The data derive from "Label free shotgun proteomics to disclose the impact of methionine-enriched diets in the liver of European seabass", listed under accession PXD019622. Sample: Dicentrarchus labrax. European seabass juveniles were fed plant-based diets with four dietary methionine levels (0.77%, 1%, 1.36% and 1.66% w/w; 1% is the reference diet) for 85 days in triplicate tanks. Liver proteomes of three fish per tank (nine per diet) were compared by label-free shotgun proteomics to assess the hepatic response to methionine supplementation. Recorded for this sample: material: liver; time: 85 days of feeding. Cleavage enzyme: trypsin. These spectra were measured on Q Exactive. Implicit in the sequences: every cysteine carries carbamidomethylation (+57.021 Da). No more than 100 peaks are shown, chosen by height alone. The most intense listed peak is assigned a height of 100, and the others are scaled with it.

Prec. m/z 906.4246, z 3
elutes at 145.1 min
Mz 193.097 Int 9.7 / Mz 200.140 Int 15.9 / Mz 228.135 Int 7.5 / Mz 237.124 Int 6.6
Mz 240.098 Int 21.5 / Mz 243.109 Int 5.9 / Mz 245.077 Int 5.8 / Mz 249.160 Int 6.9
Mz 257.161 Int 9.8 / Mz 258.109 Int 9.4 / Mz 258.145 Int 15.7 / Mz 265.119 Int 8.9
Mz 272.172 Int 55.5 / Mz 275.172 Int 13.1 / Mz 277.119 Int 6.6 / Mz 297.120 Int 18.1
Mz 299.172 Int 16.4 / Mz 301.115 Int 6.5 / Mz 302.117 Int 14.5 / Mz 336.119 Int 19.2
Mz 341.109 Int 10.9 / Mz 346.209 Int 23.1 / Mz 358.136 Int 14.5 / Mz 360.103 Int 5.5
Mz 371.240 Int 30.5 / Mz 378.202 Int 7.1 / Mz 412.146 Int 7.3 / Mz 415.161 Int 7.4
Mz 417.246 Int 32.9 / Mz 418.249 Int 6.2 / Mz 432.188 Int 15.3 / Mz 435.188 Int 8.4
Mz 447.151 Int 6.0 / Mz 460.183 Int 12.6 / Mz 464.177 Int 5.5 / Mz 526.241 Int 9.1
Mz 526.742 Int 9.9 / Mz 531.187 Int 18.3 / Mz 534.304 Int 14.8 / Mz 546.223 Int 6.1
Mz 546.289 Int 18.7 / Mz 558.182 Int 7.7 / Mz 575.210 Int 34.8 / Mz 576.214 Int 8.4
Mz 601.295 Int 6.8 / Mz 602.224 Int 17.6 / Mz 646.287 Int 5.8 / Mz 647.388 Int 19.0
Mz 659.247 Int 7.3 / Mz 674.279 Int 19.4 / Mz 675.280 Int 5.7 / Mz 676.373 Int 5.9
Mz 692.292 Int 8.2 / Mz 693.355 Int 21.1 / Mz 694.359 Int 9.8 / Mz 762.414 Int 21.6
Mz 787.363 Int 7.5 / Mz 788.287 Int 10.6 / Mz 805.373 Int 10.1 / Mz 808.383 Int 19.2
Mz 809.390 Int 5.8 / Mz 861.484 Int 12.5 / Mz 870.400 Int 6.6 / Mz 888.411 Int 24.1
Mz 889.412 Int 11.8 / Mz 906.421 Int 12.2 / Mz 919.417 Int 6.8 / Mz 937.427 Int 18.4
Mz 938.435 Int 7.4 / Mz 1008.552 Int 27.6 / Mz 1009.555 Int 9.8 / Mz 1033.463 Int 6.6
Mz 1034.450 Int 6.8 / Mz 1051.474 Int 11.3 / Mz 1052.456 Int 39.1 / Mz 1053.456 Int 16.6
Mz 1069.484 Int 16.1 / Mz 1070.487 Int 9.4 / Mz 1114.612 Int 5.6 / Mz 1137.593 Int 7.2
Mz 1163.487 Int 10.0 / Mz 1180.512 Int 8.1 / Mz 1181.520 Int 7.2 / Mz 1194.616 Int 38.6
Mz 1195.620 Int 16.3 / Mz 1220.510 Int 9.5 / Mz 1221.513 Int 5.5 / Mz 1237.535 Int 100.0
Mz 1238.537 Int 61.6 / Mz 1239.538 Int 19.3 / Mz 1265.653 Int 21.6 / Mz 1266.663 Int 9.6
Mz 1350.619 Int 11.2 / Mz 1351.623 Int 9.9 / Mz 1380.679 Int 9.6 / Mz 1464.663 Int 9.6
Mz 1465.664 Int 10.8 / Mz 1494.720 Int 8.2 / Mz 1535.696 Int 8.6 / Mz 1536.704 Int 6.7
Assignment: EQGYDVITYLANIGQDEDFEAAQK
Match confidence: confident, 99%
Formula: C119H177N29O44; Monoisotopic mass: 2716.2504 Da; Explained intensity: 63%; Bonds covered: 17 of 23; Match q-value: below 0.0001; Neutral mass: 2716.252 Da; Residues the ladder does not order: E1-Q2, G3-V6, T8-Y9, Q23-K24
Labelled peaks:
- 1237.535: y11
- 1238.537: y11 isotope
- 1052.456: y9
- 575.210: b5-18
- 417.246: y4
- 888.411: b8-18
- 346.209: y3
- 240.098: b2-18
- 693.355: y6
- 674.279: b6-18
- 1239.538: y11 2nd isotope
- 336.119: int. GYD
- 808.383: y7
- 546.289: y5
- 937.427: y8
- 297.120: b3-18
- 1053.456: y9 isotope
- 299.172: int. LAN
- 1069.484: b9
- 200.140: int. NI-28
- 258.145: y2-17
- 275.172: y2
- 460.183: b4-18
- 906.421: prec^3
- 889.412: b8-18 isotope
- 1051.474: b9-18
- 1350.619: y12
- 1465.664: y13 isotope
- 805.373: b7
- 1163.487: y10-17
- 1351.623: y12 isotope
- 257.161: y2-18
- 694.359: y6 isotope
- 1464.663: y13
- 1220.510: y11-17
- 258.109: b2
- 1070.487: b9 isotope
- 265.119: int. TY
- 1535.696: y14
- 435.188: int. GYDV
- 576.214: b5-18 isotope
- 692.292: b6
- 1180.512: y10
- 228.135: int. NI
- 787.363: b7-18
- 938.435: y8 isotope
- 1181.520: y10 isotope
- 378.202: int. ITY
- 1034.450: y9-18
- 919.417: y8-18
- 1536.704: y14 isotope
- 277.119: int. FE
- 237.124: int. TY-28
- 301.115: int. GQD
- 418.249: y4 isotope
- 245.077: int. DE
- 809.390: y7 isotope
- 675.280: b6-18 isotope
- 360.103: int. DED
- 464.177: int. QGYD
- 1221.513: y11-17 isotope